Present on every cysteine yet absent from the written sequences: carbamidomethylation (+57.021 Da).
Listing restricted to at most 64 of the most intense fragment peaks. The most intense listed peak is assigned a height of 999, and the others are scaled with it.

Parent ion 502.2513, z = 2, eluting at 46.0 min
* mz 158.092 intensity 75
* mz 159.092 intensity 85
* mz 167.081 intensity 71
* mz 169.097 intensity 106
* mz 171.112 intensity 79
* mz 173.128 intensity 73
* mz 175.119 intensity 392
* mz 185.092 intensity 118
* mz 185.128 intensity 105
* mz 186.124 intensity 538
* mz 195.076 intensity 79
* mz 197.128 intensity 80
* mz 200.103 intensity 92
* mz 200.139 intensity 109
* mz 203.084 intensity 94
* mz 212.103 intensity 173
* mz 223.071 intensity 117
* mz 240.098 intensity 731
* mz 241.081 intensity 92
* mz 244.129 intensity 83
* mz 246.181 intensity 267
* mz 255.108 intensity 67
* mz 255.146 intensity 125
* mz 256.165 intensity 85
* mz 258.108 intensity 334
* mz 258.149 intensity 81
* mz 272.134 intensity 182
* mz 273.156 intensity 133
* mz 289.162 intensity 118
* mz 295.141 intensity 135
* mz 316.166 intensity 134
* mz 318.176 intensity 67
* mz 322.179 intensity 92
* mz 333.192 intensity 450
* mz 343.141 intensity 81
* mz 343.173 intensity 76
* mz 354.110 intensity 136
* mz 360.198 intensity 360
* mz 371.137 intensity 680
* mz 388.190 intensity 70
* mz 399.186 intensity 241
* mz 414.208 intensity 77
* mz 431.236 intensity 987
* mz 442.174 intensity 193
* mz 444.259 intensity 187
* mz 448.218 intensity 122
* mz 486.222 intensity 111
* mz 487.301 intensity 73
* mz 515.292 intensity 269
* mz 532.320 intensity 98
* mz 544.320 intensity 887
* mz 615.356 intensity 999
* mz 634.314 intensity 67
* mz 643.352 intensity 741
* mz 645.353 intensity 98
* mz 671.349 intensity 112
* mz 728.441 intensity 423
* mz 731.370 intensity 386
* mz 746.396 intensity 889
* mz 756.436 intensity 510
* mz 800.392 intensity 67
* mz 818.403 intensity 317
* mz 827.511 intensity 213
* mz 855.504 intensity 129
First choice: EQMALAANR, probability 99%
PTMs: none
Precursor error: -3.6 ppm
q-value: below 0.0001
From protein: Adenine deaminase (ade, Q5LM18)
Protein positions: 500-508
Organism: Ruegeria pomeroyi
Measured neutral mass: 1002.488 Da
What each peak is: y1-NH3 158.092; y1 175.119; internal AL 185.128; internal MA 203.084; b2-H2O 240.098; b2-NH3 241.081; internal ALA 256.165; b2 258.108; y2-NH3 272.134; y2 289.162; internal MAL 316.166; y3-NH3 343.173; y3 360.198; b3-H2O 371.137; y4-NH3 414.208; y4 431.236; b4-H2O 442.174; y5 544.320; y6 615.356; y7 746.396

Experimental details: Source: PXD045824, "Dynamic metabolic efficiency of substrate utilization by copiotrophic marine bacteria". Species in the dataset: Alteromonas macleodii and Ruegeria pomeroyi DSS-3. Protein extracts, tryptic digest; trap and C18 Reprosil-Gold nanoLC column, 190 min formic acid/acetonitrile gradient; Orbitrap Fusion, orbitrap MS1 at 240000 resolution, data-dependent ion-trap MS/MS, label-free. Digestion enzyme: trypsin. Acquired on Orbitrap Fusion.